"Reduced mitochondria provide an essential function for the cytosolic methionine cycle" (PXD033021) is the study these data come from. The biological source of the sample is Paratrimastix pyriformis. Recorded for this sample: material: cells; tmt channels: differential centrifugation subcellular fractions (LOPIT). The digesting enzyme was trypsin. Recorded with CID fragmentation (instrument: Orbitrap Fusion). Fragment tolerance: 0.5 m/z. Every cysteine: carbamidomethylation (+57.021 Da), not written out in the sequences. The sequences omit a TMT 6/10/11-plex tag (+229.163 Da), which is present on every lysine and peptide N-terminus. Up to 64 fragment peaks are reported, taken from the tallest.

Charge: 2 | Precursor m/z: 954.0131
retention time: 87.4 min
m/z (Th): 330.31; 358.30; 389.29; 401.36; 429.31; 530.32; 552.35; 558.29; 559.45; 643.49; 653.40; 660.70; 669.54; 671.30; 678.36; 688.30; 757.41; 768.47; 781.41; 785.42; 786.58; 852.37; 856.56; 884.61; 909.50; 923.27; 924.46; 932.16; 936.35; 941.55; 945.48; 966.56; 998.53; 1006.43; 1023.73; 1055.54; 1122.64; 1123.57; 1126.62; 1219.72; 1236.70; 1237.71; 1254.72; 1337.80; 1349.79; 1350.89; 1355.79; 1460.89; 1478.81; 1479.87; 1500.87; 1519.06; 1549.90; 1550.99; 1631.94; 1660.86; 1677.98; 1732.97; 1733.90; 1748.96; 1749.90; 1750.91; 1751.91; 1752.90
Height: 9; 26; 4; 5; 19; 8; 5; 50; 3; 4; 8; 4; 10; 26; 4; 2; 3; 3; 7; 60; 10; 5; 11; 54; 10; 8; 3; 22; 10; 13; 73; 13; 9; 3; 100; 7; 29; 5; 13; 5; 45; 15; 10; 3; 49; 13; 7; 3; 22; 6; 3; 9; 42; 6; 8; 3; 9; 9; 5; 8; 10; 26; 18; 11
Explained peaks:
389.29: y3 +ITR
552.35: y4 +Y
781.41: y6 +QT
852.37: y7 +A
909.50: y8 +G
966.56: y9 +G
1023.73: y10 +G
1122.64: y11 +V
1236.70: y12 +N
1349.79: y13 +L
1478.81: y14 +E
1549.90: y15 +A
358.30: b1 +Q
429.31: b2 +A
558.29: b3 +E
671.30: b4 +L
785.42: b5 +N
884.61: b6 +V
941.55: b7 +G
998.53: b8 +G
1055.54: b9 +G
1126.62: b10 +A
1254.72: b11 +Q
1355.79: b12 +T
1631.94: b14 +YI
1732.97: b15 +T
1219.72: y12-NH3
1460.89: y14-H2O
768.47: b5-NH3
1337.80: b12-H2O
1500.87: b13-H2O
330.31: a1
401.36: a2
530.32: a3
643.49: a4
757.41: a5
856.56: a6
945.48: precursor-H2O^2+
559.45: b3 iso1
786.58: b5 iso1
1123.57: y11 iso1
1350.89: y13 iso1
1479.87: y14 iso1
1550.99: y15 iso1
1733.90: b15 iso1
Candidate peptides: {"QAELNVGGGAQTYITR": "99%"}
Precursor mass error: +0.3 ppm | Share of listed intensity explained: 82% | Cleavages seen: 15 of 15 | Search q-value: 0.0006 | Protein: Profilin (PAPYR_7063, A0ABQ8UHU8) | Protein positions: 55-70 | Protein's organism: Paratrimastix pyriformis | Residues the ladder does not order: none